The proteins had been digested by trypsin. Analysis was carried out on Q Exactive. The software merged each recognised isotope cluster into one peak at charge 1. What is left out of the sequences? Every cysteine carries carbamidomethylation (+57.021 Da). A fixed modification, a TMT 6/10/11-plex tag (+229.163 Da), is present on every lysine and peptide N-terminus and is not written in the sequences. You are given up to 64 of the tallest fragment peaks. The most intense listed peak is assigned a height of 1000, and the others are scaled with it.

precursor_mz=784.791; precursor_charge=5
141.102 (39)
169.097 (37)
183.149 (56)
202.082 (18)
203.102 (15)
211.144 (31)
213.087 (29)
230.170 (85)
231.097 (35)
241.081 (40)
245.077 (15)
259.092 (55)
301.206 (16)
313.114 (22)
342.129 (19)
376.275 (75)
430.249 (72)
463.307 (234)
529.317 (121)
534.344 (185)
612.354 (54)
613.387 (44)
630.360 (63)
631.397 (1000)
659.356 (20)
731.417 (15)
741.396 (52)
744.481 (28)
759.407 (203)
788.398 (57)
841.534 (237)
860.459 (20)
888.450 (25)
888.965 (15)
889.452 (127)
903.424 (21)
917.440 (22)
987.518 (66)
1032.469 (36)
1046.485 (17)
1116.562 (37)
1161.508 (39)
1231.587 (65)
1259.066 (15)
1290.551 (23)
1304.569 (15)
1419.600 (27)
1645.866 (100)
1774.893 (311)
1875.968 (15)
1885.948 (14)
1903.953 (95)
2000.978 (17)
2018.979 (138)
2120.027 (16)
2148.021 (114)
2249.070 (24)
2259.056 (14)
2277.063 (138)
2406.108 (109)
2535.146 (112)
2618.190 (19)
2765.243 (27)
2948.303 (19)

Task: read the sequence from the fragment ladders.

A neutral mass of 3918.919 Da follows from the precursor at m/z 784.791 with charge 5+.

From a start of water plus a proton (19.018), the y ions read from the C-terminal end:
y1 376.275: +357.257 = K(+229.16)
y2 463.307: +87.032 = S
y3 534.344: +71.037 = A
y4 631.397: +97.053 = P
y5 744.481: +113.084 = L/I
y6 841.534: +97.053 = P
Delta (MH+ - last y): 3078.39 = a stretch of undetermined residues

b-ion series, N-terminus onward, starting at 1.007 (a proton):
b1 301.206: +300.199 = A with the terminal +229.16
b2 430.249: +129.043 = E
b3 529.317: +99.068 = V
b4 630.360: +101.043 = T
b5 759.407: +129.047 = E
b6 888.450: +129.043 = E
b7 987.518: +99.068 = V
b8 1116.562: +129.044 = E
b9 1231.587: +115.025 = D
b11 1645.866: +414.279 = perhaps G + K(+229.16) (order unknown)
b12 1774.893: +129.027 = E
b13 1903.953: +129.060 = E
b14 2018.979: +115.026 = D
b15 2148.021: +129.042 = E
b16 2277.063: +129.042 = E
b17 2406.108: +129.045 = E
b18 2535.146: +129.038 = E
b20 2765.243: +230.097 = perhaps E + T, or M + V (order unknown)

The complement of y 841.534 lies 314.16 from b 2765.243: perhaps Q + W (order unknown)

The steps fix AEVTEEVED<gap 414.279>EEDEEEE<gap 230.097><gap 314.16>PLPASK, where a mass stands for residues that they leave open. L is written for L/I.

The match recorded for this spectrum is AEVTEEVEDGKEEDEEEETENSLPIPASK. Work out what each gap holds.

GK[TMT6plex] weighs 414.279, for the gap of 414.279.
TE weighs 230.090, for the gap of 230.097.
NSL weighs 314.159, for the gap of 314.16.
Whole peptide: calculated 3918.920 Da, measured 3918.919.

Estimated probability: 99%
Matched peaks: 376.275 is y1; 463.307 is y2; 534.344 is y3; 631.397 is y4; 744.481 is y5; 841.534 is y6; 301.206 is b1; 430.249 is b2; 529.317 is b3; 630.360 is b4; 759.407 is b5; 888.450 is b6; 987.518 is b7; 1116.562 is b8; 1231.587 is b9; 1645.866 is b11; 1774.893 is b12; 1903.953 is b13; 2018.979 is b14; 2148.021 is b15; 2277.063 is b16; 2406.108 is b17; 2535.146 is b18; 2765.243 is b20; 613.387 is y4-H2O; 612.354 is b4-H2O; 741.396 is b5-H2O; 1885.948 is b13-H2O; 2000.978 is b14-H2O; 2259.056 is b16-H2O; 1259.066 is b18-H2O++; 2618.190 is b19-H2O; 2948.303 is b22-H2O; 731.417 is a5; 860.459 is a6; 1875.968 is a13; 2120.027 is a15; 2249.070 is a16; 141.102 is int PA-CO; 169.097 is int PA; 183.149 is int LP-CO; 202.082 is int NS; 203.102 is int TE-CO; 211.144 is int LP; 213.087 is int TE-H2O; 231.097 is int TE; 241.081 is int EE-H2O; 245.077 is int ED; 259.092 is int EE; 659.356 is int EDGK; 230.170 is tag ion